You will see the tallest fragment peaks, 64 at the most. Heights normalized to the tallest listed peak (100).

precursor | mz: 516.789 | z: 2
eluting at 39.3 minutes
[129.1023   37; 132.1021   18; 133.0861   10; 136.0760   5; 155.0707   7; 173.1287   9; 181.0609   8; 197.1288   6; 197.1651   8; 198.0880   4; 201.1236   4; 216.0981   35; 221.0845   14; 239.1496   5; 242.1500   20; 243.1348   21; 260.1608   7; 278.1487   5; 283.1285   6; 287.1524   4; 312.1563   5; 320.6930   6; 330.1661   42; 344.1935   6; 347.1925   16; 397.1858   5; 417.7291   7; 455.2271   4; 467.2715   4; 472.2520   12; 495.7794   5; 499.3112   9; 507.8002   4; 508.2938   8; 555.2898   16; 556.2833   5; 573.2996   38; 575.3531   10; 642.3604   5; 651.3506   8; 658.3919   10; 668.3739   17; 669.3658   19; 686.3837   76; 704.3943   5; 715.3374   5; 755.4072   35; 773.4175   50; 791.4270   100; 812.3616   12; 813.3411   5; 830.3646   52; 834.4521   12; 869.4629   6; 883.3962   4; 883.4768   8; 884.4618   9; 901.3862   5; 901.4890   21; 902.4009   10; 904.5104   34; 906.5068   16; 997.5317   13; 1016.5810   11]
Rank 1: KSQQTISQL
Probability correct: 0.99
Other possibilities: none
Modifications: none
Formula: C43H77N13O16
Matched intensity: 45%
Backbone bonds with an ion: 6 of 8
Protein match: Perilipin-2 (PLIN2, Q99541)
Residues: 245-253
Species: Homo sapiens
Ions assigned:
132.1021	y1+
260.1608	y2+
347.1925	y3+
344.1935	b3+
472.2520	b4+
573.2996	b5+
287.1524	b5++
686.3837	b6+
773.4175	b7+
242.1500	y2-H2O+
243.1348	y2-NH3+
330.1661	y3-NH3+
455.2271	b4-NH3+
555.2898	b5-H2O+
278.1487	b5-H2O++
668.3739	b6-H2O+
755.4072	b7-H2O+
658.3919	a6+
173.1287	int IS-CO
198.0880	int SQ-H2O
201.1236	int IS
216.0981	int SQ

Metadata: The sample was sourced from Homo sapiens. Recorded for this sample: material: primary tumor tissue (colon); clinical group: colorectal adenocarcinoma; extract: HLA class I peptides (W6/32 immunoprecipitation). Digestion protocol: none (no protease). Instrument of acquisition: Orbitrap Ascend.